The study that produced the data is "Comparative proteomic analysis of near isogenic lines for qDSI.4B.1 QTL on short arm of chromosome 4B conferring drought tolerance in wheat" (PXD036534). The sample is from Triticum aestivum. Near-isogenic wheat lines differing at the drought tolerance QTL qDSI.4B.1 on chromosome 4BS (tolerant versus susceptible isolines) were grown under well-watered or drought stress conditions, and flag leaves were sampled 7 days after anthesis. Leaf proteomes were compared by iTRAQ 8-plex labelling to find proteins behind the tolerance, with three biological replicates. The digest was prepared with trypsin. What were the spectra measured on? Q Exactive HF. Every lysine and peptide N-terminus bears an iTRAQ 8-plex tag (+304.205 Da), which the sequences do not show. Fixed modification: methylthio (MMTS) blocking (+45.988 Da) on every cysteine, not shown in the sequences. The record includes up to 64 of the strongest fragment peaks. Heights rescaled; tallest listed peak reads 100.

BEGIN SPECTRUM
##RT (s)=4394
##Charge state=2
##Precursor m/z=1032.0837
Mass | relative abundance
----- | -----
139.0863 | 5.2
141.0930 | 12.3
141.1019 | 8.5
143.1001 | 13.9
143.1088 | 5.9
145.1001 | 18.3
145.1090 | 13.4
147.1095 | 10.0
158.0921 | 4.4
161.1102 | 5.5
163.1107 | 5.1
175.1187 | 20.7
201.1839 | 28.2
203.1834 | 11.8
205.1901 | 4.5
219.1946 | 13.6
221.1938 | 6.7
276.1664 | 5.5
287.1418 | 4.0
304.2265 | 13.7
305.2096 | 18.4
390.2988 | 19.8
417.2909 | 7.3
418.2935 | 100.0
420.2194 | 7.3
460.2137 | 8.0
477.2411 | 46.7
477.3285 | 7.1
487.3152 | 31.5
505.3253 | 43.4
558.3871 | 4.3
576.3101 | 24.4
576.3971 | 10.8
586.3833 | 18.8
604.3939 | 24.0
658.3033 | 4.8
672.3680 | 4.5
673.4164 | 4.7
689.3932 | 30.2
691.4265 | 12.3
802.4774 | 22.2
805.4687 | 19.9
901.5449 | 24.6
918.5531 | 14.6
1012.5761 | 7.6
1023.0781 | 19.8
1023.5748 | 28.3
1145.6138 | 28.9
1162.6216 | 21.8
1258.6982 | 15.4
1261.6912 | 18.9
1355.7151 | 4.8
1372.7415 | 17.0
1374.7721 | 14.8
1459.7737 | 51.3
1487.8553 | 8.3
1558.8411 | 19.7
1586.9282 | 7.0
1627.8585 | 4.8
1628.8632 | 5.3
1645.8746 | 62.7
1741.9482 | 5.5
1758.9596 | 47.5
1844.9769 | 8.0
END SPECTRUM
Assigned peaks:
  175.1187 y1 +R
  276.1664 y2 +T
  420.2194 y4 +GS
  477.2411 y5 +G
  576.3101 y6 +V
  689.3932 y7 +L
  802.4774 y8 +I
  901.5449 y9 +V
  1145.6138 y11 +DE
  1258.6982 y12 +L
  1372.7415 y13 +N
  1459.7737 y14 +S
  1558.8411 y15 +V
  1645.8746 y16 +S
  418.2935 b1 +L
  505.3253 b2 +S
  604.3939 b3 +V
  691.4265 b4 +S
  805.4687 b5 +N
  918.5531 b6 +L
  1162.6216 b8 +DE
  1261.6912 b9 +V
  1374.7721 b10 +I
  1487.8553 b11 +L
  1586.9282 b12 +V
  158.0921 y1-NH3
  460.2137 y5-NH3
  672.3680 y7-NH3
  1012.5761 y10-H2O
  1355.7151 y13-NH3
  1627.8585 y16-H2O
  487.3152 b2-H2O
  586.3833 b3-H2O
  673.4164 b4-H2O
  390.2988 a1
  477.3285 a2
  576.3971 a3
  1023.0781 p-H2O^2
  1023.5748 p-NH3^2
  305.2096 whole tag
  1628.8632 y16-H2O M+1
Suggested sequence: LSVSNLDEVILVGGSTR (0.99)
Calculated mass: 2062.1577 Da | Error: -2.3 ppm | Intensity explained: 77% | Cleavages seen: 14 of 16